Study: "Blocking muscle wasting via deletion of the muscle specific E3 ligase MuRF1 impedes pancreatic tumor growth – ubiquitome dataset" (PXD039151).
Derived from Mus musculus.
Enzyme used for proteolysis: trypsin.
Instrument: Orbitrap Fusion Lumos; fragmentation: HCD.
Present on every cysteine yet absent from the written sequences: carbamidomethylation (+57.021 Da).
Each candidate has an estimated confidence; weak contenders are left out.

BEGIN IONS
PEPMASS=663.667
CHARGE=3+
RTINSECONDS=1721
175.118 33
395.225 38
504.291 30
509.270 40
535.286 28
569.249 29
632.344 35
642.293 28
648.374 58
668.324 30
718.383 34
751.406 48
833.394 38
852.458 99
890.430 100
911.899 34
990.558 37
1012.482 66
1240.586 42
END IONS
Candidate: KAYATITNNCTK[GG]NTFK [99%]
Chemical formula: C85H137N25O28S
Theoretical neutral mass: 1987.9786 Da
Share of listed intensity explained: 49%
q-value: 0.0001
Protein: Titin (Ttn, A2ASS6)
Position in protein: 27032-27047
Organism: Mus musculus
Precursor neutral mass: 1987.979 Da
Order taken from the database: K1-T5, T14-K16
Ions assigned:
y3	395.225
y4	509.270
b5	535.286
b6	648.374
y5	751.406
y6	852.458
y7	1012.482
y9	1240.586